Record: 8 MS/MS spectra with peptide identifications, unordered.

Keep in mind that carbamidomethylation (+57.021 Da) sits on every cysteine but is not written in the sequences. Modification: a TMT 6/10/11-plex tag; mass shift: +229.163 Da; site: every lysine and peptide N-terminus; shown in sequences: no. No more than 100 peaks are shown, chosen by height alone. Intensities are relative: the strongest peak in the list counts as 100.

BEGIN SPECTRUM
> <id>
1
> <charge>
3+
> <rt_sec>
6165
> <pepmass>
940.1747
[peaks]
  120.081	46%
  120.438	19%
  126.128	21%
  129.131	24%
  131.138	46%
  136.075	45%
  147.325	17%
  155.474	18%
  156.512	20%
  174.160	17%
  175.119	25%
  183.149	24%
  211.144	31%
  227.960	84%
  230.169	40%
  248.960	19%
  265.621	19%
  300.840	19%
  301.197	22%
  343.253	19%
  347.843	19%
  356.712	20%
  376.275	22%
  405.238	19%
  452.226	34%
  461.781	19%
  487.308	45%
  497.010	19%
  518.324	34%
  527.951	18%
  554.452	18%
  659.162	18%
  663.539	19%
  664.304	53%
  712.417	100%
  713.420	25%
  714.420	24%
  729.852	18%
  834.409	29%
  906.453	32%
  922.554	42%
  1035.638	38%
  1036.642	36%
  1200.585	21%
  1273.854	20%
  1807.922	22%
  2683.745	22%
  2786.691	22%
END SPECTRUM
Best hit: LGSPQPLILEGGDIFFAGLPDNYR (strong, 90%)
Peaks accounted for:
| m/z | ion |
|---|---|
| 175.119 | y1 |
| 452.226 | y3 |
| 664.304 | y5 |
| 834.409 | y7 |
| 343.253 | b1 |
| 487.308 | b3 |
| 712.417 | b5 |
| 922.554 | b7 |
| 1035.638 | b8 |
| 120.081 | imm F |
| 136.075 | imm Y |
| 230.169 | cleaved tag |
| 126.128 | tag reporter |
| 129.131 | tag reporter |
| 131.138 | tag reporter |
| 713.420 | b5 iso1 |
| 1036.642 | b8 iso1 |

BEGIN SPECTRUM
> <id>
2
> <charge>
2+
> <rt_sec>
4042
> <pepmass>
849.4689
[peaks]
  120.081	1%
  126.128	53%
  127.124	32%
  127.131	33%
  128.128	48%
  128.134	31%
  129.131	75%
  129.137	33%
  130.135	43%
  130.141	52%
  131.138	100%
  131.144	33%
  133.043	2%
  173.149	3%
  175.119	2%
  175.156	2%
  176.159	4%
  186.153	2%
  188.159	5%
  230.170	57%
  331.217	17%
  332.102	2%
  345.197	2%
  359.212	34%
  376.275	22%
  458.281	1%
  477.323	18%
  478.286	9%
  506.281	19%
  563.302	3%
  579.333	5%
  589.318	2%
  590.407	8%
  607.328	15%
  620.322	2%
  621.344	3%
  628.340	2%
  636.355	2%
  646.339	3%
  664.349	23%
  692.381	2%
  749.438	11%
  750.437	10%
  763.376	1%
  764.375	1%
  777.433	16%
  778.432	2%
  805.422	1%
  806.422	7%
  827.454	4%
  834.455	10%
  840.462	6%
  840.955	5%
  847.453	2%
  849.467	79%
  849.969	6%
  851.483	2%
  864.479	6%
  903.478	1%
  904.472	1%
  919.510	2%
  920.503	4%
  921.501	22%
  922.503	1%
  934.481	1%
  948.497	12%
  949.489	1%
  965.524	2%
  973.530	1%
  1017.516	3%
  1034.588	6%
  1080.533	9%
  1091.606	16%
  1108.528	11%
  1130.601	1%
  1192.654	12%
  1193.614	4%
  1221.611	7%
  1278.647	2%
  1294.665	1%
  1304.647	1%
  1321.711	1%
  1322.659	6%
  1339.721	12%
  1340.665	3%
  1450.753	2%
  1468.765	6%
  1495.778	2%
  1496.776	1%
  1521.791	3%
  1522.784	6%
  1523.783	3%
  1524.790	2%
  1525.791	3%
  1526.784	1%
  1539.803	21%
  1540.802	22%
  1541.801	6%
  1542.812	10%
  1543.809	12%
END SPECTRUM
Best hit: EFTGLGNCLTK (very strong, 99%)
Peaks accounted for:
| m/z | ion |
|---|---|
| 376.275 | y1 |
| 477.323 | y2 |
| 590.407 | y3 |
| 864.479 | y5 |
| 921.501 | y6 |
| 1034.588 | y7 |
| 1091.606 | y8 |
| 1192.654 | y9 |
| 1339.721 | y10 |
| 359.212 | b1 |
| 506.281 | b2 |
| 607.328 | b3 |
| 664.349 | b4 |
| 777.433 | b5 |
| 834.455 | b6 |
| 948.497 | b7 |
| 1108.528 | b8 |
| 1221.611 | b9 |
| 1322.659 | b10 |
| 847.453 | y5-NH3 |
| 904.472 | y6-NH3 |
| 1321.711 | y10-H2O |
| 589.318 | b3-H2O |
| 646.339 | b4-H2O |
| 1304.647 | b10-H2O |
| 331.217 | a1 |
| 478.286 | a2 |
| 579.333 | a3 |
| 636.355 | a4 |
| 749.438 | a5 |
| 920.503 | a7 |
| 1080.533 | a8 |
| 1193.614 | a9 |
| 1294.665 | a10 |
| 840.462 | precursor-H2O++ |
| 849.467 | precursor++ |
| 332.102 | internal GNC |
| 120.081 | imm F |
| 133.043 | imm C(cam) |
| 230.170 | cleaved tag |
| 126.128 | tag reporter |
| 127.124 | tag reporter |
| 127.131 | tag reporter |
| 128.128 | tag reporter |
| 128.134 | tag reporter |
| 129.131 | tag reporter |
| 129.137 | tag reporter |
| 130.135 | tag reporter |
| 130.141 | tag reporter |
| 131.138 | tag reporter |
| 131.144 | tag reporter |
| 750.437 | a5 iso1 |
| 778.432 | b5 iso1 |
| 849.969 | precursor++ iso1 |
| 922.503 | y6 iso1 |

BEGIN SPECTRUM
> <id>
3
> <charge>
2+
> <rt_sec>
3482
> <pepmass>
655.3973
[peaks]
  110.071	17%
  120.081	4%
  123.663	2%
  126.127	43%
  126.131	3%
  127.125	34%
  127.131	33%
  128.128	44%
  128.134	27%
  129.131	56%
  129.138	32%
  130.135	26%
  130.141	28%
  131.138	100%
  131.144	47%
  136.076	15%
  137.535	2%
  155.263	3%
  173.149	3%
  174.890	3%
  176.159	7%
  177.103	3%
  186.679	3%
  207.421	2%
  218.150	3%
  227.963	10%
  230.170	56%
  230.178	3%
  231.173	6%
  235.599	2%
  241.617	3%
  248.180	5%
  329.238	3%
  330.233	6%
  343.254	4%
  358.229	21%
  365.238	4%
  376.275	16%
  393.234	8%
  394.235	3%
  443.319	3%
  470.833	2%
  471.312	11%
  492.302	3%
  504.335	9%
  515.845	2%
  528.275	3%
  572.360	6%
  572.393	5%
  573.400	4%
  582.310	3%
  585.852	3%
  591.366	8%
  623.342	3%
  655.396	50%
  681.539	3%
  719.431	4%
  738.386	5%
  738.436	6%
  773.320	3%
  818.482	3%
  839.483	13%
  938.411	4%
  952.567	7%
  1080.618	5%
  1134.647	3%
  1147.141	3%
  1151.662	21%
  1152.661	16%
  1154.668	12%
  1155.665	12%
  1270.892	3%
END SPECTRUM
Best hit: QLTFSGAK (very strong, 99%)
Peaks accounted for:
| m/z | ion |
|---|---|
| 376.275 | y1 |
| 504.335 | y3 |
| 591.366 | y4 |
| 738.436 | y5 |
| 839.483 | y6 |
| 952.567 | y7 |
| 358.229 | b1 |
| 471.312 | b2 |
| 572.360 | b3 |
| 719.431 | b4 |
| 330.233 | a1 |
| 443.319 | a2 |
| 655.396 | precursor++ |
| 120.081 | imm F |
| 230.170 | cleaved tag |
| 126.127 | tag reporter |
| 126.131 | tag reporter |
| 127.125 | tag reporter |
| 127.131 | tag reporter |
| 128.128 | tag reporter |
| 128.134 | tag reporter |
| 129.131 | tag reporter |
| 129.138 | tag reporter |
| 130.135 | tag reporter |
| 130.141 | tag reporter |
| 131.138 | tag reporter |
| 131.144 | tag reporter |
| 231.173 | cleaved tag iso1 |

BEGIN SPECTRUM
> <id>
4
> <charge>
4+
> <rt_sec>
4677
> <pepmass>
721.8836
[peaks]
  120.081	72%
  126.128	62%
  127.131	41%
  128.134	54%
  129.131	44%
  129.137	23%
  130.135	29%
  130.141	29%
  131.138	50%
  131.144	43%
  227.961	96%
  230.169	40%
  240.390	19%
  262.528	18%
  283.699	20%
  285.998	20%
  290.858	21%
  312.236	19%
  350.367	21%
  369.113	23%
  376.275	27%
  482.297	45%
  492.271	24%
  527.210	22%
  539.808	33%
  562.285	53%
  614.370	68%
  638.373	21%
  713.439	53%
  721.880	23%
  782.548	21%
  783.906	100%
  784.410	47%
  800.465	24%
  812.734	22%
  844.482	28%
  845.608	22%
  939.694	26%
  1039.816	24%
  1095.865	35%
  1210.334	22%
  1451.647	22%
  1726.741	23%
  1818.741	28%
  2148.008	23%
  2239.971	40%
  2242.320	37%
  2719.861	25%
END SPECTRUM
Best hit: GVLDVSNSFAVPFDEDDKDK (strong, 90%)
Peaks accounted for:
| m/z | ion |
|---|---|
| 376.275 | y1 |
| 482.297 | y4++ |
| 539.808 | y5++ |
| 783.906 | y9++ |
| 614.370 | b4 |
| 713.439 | b5 |
| 800.465 | b6 |
| 721.880 | precursor++++ |
| 120.081 | imm F |
| 230.169 | cleaved tag |
| 126.128 | tag reporter |
| 127.131 | tag reporter |
| 128.134 | tag reporter |
| 129.131 | tag reporter |
| 129.137 | tag reporter |
| 130.135 | tag reporter |
| 130.141 | tag reporter |
| 131.138 | tag reporter |
| 131.144 | tag reporter |
| 784.410 | y9++ iso1 |

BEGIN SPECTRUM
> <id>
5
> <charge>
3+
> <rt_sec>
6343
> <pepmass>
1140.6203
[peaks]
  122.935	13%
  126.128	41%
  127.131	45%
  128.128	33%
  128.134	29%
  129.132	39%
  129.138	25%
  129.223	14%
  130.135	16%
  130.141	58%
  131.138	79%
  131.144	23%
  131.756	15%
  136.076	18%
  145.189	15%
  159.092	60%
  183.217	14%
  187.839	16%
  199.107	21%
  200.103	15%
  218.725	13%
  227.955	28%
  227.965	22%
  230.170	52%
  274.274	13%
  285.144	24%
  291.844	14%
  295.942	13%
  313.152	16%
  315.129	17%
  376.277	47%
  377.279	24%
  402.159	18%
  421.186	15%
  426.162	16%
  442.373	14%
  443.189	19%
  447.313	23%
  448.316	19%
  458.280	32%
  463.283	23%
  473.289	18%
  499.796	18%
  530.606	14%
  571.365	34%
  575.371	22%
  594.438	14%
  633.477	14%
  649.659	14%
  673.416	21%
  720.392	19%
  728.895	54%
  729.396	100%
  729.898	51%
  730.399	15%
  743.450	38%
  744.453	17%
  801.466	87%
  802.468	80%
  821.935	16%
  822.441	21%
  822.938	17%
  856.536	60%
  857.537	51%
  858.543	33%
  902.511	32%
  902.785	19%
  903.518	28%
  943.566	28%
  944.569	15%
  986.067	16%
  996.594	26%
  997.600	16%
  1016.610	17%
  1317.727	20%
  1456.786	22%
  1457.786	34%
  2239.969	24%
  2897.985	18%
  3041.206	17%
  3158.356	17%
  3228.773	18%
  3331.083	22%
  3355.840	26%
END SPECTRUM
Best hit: EVITALSAQDQAWYALLTSNLTPEQAK (strong, 90%)
Peaks accounted for:
| m/z | ion |
|---|---|
| 376.277 | y1 |
| 447.313 | y2 |
| 575.371 | y3 |
| 801.466 | y5 |
| 902.511 | y6 |
| 1317.727 | y10 |
| 458.280 | b2 |
| 571.365 | b3 |
| 743.450 | b5 |
| 856.536 | b6 |
| 943.566 | b7 |
| 1456.786 | b12 |
| 996.594 | b8-H2O |
| 315.129 | internal AQD |
| 402.159 | internal SAQD |
| 421.186 | internal AWY |
| 443.189 | internal AQDQ |
| 136.076 | imm Y |
| 159.092 | imm W |
| 230.170 | cleaved tag |
| 126.128 | tag reporter |
| 127.131 | tag reporter |
| 128.128 | tag reporter |
| 128.134 | tag reporter |
| 129.132 | tag reporter |
| 129.138 | tag reporter |
| 130.135 | tag reporter |
| 130.141 | tag reporter |
| 131.138 | tag reporter |
| 131.144 | tag reporter |
| 377.279 | y1 iso1 |
| 744.453 | b5 iso1 |
| 802.468 | y5 iso1 |
| 857.537 | b6 iso1 |
| 858.543 | b6 iso2 |
| 903.518 | y6 iso1 |
| 944.569 | b7 iso1 |
| 997.600 | b8-H2O iso1 |
| 1457.786 | b12 iso1 |

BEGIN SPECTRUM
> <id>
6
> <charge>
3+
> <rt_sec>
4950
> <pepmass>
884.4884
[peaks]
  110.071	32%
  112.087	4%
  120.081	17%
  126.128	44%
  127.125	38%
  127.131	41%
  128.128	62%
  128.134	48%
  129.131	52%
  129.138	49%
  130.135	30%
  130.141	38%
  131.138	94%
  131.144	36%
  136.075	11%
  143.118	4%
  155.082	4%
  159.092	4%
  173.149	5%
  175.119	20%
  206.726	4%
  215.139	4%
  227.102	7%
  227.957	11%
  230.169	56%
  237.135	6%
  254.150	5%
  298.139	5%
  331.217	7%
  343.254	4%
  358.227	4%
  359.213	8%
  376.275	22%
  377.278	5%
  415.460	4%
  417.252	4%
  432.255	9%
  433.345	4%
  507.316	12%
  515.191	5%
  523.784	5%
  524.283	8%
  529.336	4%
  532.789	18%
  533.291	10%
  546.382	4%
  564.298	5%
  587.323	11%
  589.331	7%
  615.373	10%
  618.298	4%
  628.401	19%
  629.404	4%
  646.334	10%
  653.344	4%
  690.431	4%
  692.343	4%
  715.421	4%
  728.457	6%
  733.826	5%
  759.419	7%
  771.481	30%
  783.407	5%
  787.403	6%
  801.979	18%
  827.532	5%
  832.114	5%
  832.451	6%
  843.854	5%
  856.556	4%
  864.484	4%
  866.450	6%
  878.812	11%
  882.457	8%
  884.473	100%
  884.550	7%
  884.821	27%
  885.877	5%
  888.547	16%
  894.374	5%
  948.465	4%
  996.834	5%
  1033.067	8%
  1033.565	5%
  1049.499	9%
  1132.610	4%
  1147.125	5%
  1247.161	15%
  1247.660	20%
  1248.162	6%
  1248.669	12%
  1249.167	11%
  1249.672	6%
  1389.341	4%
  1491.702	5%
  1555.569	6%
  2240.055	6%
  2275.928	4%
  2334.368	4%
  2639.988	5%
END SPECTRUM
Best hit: ELDEAFDKIEDLENKR (strong, 90%)
Peaks accounted for:
| m/z | ion |
|---|---|
| 175.119 | y1 |
| 888.547 | y5 |
| 1132.610 | y7 |
| 801.979 | y9++ |
| 1033.067 | y13++ |
| 1147.125 | y15++ |
| 359.213 | b1 |
| 587.323 | b3 |
| 787.403 | b5 |
| 1049.499 | b7 |
| 882.457 | b11++ |
| 331.217 | a1 |
| 878.812 | precursor-NH3+++ |
| 715.421 | internal DKIE |
| 112.087 | imm R-NH3 |
| 120.081 | imm F |
| 230.169 | cleaved tag |
| 126.128 | tag reporter |
| 127.125 | tag reporter |
| 127.131 | tag reporter |
| 128.128 | tag reporter |
| 128.134 | tag reporter |
| 129.131 | tag reporter |
| 129.138 | tag reporter |
| 130.135 | tag reporter |
| 130.141 | tag reporter |
| 131.138 | tag reporter |
| 131.144 | tag reporter |
| 1033.565 | y13++ iso1 |

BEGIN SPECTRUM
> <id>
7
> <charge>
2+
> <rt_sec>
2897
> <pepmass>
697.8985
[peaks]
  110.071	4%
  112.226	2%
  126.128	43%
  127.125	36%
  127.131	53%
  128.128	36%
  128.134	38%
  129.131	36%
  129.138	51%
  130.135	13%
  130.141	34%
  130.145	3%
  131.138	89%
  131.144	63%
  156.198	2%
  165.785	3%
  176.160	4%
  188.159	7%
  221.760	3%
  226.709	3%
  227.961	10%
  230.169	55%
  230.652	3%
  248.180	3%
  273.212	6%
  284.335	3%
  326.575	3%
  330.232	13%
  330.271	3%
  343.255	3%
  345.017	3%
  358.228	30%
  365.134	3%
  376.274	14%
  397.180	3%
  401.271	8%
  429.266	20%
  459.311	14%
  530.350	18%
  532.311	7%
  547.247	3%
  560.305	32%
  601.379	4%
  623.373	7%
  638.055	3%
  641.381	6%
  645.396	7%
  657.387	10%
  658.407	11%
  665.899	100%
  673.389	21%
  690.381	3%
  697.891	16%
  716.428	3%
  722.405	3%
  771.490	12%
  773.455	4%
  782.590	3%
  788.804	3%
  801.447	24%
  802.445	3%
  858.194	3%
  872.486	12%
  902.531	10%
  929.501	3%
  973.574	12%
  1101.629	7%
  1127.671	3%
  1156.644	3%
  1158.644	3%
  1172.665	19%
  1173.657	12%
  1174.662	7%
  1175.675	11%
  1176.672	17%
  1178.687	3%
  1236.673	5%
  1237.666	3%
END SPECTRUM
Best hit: QAMLQAM[Oxidation]K (very strong, 99%)
Peaks accounted for:
| m/z | ion |
|---|---|
| 376.274 | y1 |
| 722.405 | y4 |
| 358.228 | b1 |
| 429.266 | b2 |
| 560.305 | b3 |
| 673.389 | b4 |
| 801.447 | b5 |
| 872.486 | b6 |
| 459.311 | y2-CH4SO |
| 530.350 | y3-CH4SO |
| 658.407 | y4-CH4SO |
| 771.490 | y5-CH4SO |
| 902.531 | y6-CH4SO |
| 973.574 | y7-CH4SO |
| 330.232 | a1 |
| 401.271 | a2 |
| 532.311 | a3 |
| 645.396 | a4 |
| 773.455 | a5 |
| 665.899 | precursor-CH4SO++ |
| 230.169 | cleaved tag |
| 126.128 | tag reporter |
| 127.125 | tag reporter |
| 127.131 | tag reporter |
| 128.128 | tag reporter |
| 128.134 | tag reporter |
| 129.131 | tag reporter |
| 129.138 | tag reporter |
| 130.135 | tag reporter |
| 130.141 | tag reporter |
| 130.145 | tag reporter |
| 131.138 | tag reporter |
| 131.144 | tag reporter |
| 802.445 | b5 iso1 |

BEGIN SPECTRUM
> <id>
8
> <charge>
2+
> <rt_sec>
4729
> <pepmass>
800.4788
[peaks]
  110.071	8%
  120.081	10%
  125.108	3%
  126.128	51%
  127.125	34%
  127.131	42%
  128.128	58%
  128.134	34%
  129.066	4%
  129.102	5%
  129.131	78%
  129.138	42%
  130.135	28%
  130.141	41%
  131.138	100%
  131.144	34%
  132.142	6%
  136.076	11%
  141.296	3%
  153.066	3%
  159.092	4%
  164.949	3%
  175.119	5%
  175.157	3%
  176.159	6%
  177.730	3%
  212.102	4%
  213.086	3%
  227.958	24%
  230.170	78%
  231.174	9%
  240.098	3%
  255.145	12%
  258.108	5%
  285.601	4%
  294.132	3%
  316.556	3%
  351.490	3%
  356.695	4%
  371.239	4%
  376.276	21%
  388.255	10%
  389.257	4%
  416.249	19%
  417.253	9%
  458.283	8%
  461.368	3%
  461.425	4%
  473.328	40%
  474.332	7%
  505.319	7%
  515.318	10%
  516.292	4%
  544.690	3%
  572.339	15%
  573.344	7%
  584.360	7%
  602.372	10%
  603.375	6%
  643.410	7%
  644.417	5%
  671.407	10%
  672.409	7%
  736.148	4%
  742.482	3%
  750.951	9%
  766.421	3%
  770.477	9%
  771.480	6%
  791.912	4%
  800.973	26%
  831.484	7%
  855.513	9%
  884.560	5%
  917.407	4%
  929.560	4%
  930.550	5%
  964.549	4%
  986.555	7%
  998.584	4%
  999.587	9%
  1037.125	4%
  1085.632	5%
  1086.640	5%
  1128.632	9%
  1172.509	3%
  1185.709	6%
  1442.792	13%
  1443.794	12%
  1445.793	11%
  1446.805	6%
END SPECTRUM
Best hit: WVGVVLDEPK (very strong, 99%)
Peaks accounted for:
| m/z | ion |
|---|---|
| 376.276 | y1 |
| 473.328 | y2 |
| 602.372 | y3 |
| 1085.632 | y8 |
| 416.249 | b1 |
| 515.318 | b2 |
| 572.339 | b3 |
| 671.407 | b4 |
| 770.477 | b5 |
| 998.584 | b7 |
| 584.360 | y3-H2O |
| 388.255 | a1 |
| 643.410 | a4 |
| 742.482 | a5 |
| 159.092 | imm W |
| 230.170 | cleaved tag |
| 126.128 | tag reporter |
| 127.125 | tag reporter |
| 127.131 | tag reporter |
| 128.128 | tag reporter |
| 128.134 | tag reporter |
| 129.131 | tag reporter |
| 129.138 | tag reporter |
| 130.135 | tag reporter |
| 130.141 | tag reporter |
| 131.138 | tag reporter |
| 131.144 | tag reporter |
| 132.142 | tag reporter iso1 |
| 231.174 | cleaved tag iso1 |
| 389.257 | a1 iso1 |
| 417.253 | b1 iso1 |
| 474.332 | y2 iso1 |
| 573.344 | b3 iso1 |
| 603.375 | y3 iso1 |
| 644.417 | a4 iso1 |
| 672.409 | b4 iso1 |
| 771.480 | b5 iso1 |
| 1086.640 | y8 iso1 |

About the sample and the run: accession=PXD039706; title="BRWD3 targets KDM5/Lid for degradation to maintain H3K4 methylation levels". Sampled organism(s): Drosophila melanogaster. Sample conditions: material: embryos; time: 18-24 h after egg laying; extract: anti-HA immunoprecipitation; mixed conditions: BRWD3-HA IP and Oregon-R control IP, 3 replicates each. Proteolysis: trypsin. Instrument used: Orbitrap Fusion. Fragmentation used: HCD.